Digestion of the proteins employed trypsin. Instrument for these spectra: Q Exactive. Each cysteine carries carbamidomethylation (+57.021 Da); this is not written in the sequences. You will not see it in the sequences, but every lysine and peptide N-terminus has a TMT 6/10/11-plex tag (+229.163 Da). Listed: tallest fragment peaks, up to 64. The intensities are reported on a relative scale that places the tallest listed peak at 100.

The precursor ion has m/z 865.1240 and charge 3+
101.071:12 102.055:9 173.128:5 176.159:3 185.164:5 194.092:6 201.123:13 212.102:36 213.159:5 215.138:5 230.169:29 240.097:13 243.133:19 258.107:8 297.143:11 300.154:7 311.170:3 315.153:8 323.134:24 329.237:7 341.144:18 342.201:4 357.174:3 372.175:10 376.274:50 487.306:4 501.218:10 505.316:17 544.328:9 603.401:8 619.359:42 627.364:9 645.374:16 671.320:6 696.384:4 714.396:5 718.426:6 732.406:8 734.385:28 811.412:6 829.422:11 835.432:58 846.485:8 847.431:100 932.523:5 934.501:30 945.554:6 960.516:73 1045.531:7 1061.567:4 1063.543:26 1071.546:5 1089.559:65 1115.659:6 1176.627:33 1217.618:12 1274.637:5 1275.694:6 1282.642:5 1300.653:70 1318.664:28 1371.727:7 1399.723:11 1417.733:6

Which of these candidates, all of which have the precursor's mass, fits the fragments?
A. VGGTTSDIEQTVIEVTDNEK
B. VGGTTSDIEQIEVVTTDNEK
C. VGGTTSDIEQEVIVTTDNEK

The answer is A, VGGTTSDIEQTVIEVTDNEK.

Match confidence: 99%
Peak identities: 847.431 is b7, 960.516 is b8, 1300.653 is b11-H2O, 1089.559 is b9, 835.432 is y5, 376.274 is y1, 619.359 is y3, 1176.627 is y8, 934.501 is y6, 230.169 is tag ion, 734.385 is y4, 1318.664 is b11, 1063.543 is y7, 243.133 is internal IE, 505.316 is y2, 645.374 is b5, 201.123 is internal TV, 240.097 is internal EQ-H2O, 1217.618 is b10, 101.071 is Q immonium, 829.422 is b7-H2O, 1399.723 is b12-H2O, 627.364 is b5-H2O, 102.055 is E immonium, 544.328 is b4, 732.406 is b6, 258.107 is internal EQ, 1045.531 is y7-H2O, 329.237 is b1, 1275.694 is y9, 1417.733 is b12, 185.164 is internal VI-CO, 714.396 is b6-H2O, 213.159 is internal VI, 173.128 is internal TV-CO, 215.138 is internal IE-CO, 932.523 is a8, 1071.546 is b9-H2O, 487.306 is y2-H2O, 342.201 is internal VIE, 1061.567 is a9